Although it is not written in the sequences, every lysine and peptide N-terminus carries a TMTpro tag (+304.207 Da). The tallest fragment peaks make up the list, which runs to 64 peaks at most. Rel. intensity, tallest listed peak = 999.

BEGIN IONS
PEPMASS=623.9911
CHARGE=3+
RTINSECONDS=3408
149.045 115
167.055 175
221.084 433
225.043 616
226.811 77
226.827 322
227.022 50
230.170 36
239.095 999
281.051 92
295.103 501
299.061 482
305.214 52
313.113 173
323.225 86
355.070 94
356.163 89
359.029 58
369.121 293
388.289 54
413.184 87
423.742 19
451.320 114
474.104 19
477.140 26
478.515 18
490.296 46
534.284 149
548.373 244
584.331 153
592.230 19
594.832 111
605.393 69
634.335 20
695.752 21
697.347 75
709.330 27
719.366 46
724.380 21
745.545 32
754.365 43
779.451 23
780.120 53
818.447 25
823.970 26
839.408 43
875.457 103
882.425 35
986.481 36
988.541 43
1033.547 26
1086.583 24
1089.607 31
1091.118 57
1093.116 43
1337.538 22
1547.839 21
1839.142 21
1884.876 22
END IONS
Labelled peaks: cleaved tag = 305.214, y4 = 490.296, b2 = 534.284, b3 = 697.347, y6 = 719.366, b4 = 754.365, y8 = 875.457, b5 = 882.425, y9 = 988.541
Possible peptides: {"NDYGQLGVNDTTLR": "90%"}
Chemical formula: C73[13C]7H129N21[15N]2O28 | Theoretical neutral mass: 1868.9553 Da | Error: -2.0 ppm | Share of listed intensity explained: 9% | Cleavages seen: 7 of 13 | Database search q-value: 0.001 | Protein: Putative RTX family exoprotein (Bd1623, Q6MMK5) | Residues: 2208-2221 | Protein's organism: Bdellovibrio bacteriovorus | Neutral mass: 1868.951 Da | Order not shown by the fragments: N1-D2, G7-V8, N9-D10, T11-R14

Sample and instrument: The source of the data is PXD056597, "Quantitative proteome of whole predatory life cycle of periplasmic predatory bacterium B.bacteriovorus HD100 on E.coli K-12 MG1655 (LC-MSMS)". Sample origin: Bdellovibrio bacteriovorus HD100. Protease for the digest: trypsin. The data come from Orbitrap Fusion Lumos.